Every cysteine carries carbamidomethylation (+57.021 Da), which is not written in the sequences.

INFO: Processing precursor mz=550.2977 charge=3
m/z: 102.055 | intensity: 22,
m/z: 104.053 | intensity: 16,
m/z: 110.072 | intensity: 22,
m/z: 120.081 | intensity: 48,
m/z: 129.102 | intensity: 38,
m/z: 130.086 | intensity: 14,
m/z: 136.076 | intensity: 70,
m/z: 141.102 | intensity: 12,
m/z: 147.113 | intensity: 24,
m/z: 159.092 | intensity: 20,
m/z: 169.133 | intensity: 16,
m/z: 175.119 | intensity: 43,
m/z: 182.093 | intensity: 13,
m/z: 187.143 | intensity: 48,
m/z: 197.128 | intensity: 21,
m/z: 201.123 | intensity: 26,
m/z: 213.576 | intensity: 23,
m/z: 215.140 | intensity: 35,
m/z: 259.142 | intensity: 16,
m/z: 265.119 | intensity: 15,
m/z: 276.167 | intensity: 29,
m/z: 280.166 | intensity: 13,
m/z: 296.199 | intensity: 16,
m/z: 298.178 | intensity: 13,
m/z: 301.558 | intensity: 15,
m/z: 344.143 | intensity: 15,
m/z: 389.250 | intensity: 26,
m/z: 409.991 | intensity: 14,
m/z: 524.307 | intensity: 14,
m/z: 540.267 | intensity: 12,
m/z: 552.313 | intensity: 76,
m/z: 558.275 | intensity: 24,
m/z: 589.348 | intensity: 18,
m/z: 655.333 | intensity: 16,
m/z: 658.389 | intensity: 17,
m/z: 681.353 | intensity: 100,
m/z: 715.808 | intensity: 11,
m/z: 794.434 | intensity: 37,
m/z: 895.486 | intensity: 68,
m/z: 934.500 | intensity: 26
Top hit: LTVEDPVTIEYITR
Confidence: near certain, 99%
Mods: none; Formula: C74H121N17O25; Calculated monoisotopic mass: 1647.8720 Da; Mass error: -0.4 ppm; Neutral mass: 1647.871 Da; Stretches of unproven order: L1-T2, V3-D5
Ions assigned:
175.119,y1
276.167,y2
389.250,y3
552.313,y4
681.353,y5
794.434,y6
895.486,y7
215.140,b2
558.275,b5
655.333,b6
259.142,y2-NH3
197.128,b2-H2O
296.199,b3-H2O
540.267,b5-H2O
187.143,a2
201.123,internal TV
344.143,internal VED
102.055,immonium E
136.076,immonium Y

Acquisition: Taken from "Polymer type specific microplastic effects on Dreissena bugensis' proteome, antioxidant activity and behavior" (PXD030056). The sample was taken from Dreissena rostriformis bugensis. Recorded for this sample: material: digestive gland. The protease here was trypsin. The instrument used was Q Exactive HF-X.